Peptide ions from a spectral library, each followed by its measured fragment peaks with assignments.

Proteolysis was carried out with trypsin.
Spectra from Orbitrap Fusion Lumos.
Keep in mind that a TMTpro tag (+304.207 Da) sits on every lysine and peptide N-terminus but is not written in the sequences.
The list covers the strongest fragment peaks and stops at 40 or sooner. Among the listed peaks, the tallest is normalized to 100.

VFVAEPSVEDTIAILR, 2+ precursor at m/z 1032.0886
1909.05|100
404.28|80 (b1)
1214.68|67 (y11 isotope)
1213.68|58 (y11)
1660.90|58
551.35|48 (b2)
850.50|47 (b5)
686.45|45 (y6)
1414.76|41
650.42|39 (b3)
1903.04|29
376.29|29 (a1)
721.46|26 (b4)
1908.06|26
1905.03|24
1413.76|22 (y13)
1513.83|21
1659.89|20 (y15)
1343.72|14 (y12 isotope)
226.82|14
305.21|13 (cleaved tag)
1512.82|11 (y14)
1907.05|11
175.12|11 (y1)
1835.01|10
1892.03|10
1342.72|10 (y12)
801.48|10 (y7)
1023.58|9 (p-NH3²⁺)
230.17|8
1902.04|8
1891.04|8
622.42|7 (a3)
1759.96|7
523.36|6 (a2)
822.51|6 (a5)
472.32|5 (y4)
528.23|5 (int PSVED)
740.39|5
1116.62|4 (y10)
Certainty: very high

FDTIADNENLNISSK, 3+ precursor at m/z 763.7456
625.38|100 (y3)
781.44|54 (b4)
668.36|52 (b3)
852.48|41 (b5)
538.35|40 (y2)
451.32|35 (y1)
967.51|34 (b6)
605.80|24
738.47|22 (y4)
567.31|17 (b2)
226.83|16
719.86|14
1081.54|13 (b7)
650.35|13 (b3-H2O)
719.36|12
226.81|12
228.13|11 (int NL)
1210.59|10 (b8)
753.45|10 (a4)
244.09|10 (int NE)
305.21|9 (cleaved tag)
230.17|8
1103.57|8
426.74|8
452.28|8 (b1)
382.22|8
391.22|7
200.14|7 (int NL-CO)
1325.63|7 (b9 isotope)
1324.63|7 (b9)
580.36|6
301.11|6 (int ADN)
835.49|6 (y5-NH3)
742.78|6
359.12|5 (int DNE)
388.29|5
527.17|4
358.14|4 (int NEN)
589.36|4
607.37|4 (y3-H2O)
Certainty: very high

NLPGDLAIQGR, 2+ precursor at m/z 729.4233
1303.72|100
657.40|42 (y6)
1299.70|38
1297.70|34
419.26|26 (b1)
1302.72|25
927.50|23 (y9 isotope)
926.50|21 (y9)
532.34|20 (b2)
226.82|19
801.44|14 (b5)
721.41|12
1286.69|12
548.37|10
226.83|9
704.39|9
1040.59|8
1296.71|8
1229.67|8
1014.09|8
451.32|7
504.35|7 (a2)
986.57|6 (b7 isotope)
1301.72|6
1331.72|6
305.21|6 (cleaved tag)
985.56|6 (b7)
720.91|6 (p-NH3²⁺)
230.17|6
1154.63|6
1280.68|5
1285.69|5
232.14|5 (y2)
914.52|5 (b6)
567.31|4 (int PGDLAI)
455.23|4
1099.65|4
1013.59|4
461.30|4
910.48|4
Certainty: very high

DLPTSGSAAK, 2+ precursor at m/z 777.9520
420.24|100 (b1)
1399.78|89
1022.58|78 (y8)
533.32|63 (b2)
1397.77|49
1135.66|33 (y9)
451.32|32 (y1)
1393.77|28
522.36|25 (y2)
1395.76|24
230.17|19
824.48|19 (y6)
737.45|18 (y5)
1104.58|16 (b9)
768.95|16 (p-H2O²⁺)
1033.55|15 (b8)
505.33|15 (a2)
593.39|13 (y3)
680.43|12 (y4)
731.42|12 (b4)
962.51|12 (b7)
1325.73|11
867.46|9
305.21|9 (cleaved tag)
818.46|8 (b5)
925.53|8 (y7)
1381.76|8
1250.69|7
1004.57|6 (y8-H2O)
226.82|6
875.48|6 (b6)
980.55|5
511.79|4 (y8²⁺)
978.54|4
861.44|4
630.38|4 (b3)
1005.56|4 (y8-NH3)
865.45|4
388.29|4
1379.76|4
Certainty: very high

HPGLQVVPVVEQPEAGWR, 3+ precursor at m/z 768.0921
419.25|100 (b5²⁺)
1267.64|63 (y11)
442.27|43 (b1)
468.78|34 (b6²⁺)
355.22|24 (b4²⁺)
454.78|18
405.25|18
298.68|16 (b3²⁺)
715.35|15 (y6)
341.22|12
363.73|11
1071.52|10 (y9)
396.22|10 (int PGLQ)
709.43|10 (b4)
972.45|9 (y8)
843.41|9 (y7)
414.28|9 (a1)
169.13|7 (int VP-CO)
518.32|7 (b7²⁺)
1366.71|6 (y12)
197.13|6 (int VP)
837.49|6 (b5)
226.83|5
936.56|5 (b6)
1035.63|5 (b7)
226.81|5
1075.06|5
296.20|5 (int VVP)
1170.59|4 (y10)
596.35|4 (b3)
1375.76|4
1380.78|4
698.32|3 (y6-NH3)
1374.76|3
268.16|3 (int PGL)
175.12|3 (y1)
695.44|3
826.39|2 (y7-NH3)
504.32|2
285.19|2
Certainty: very high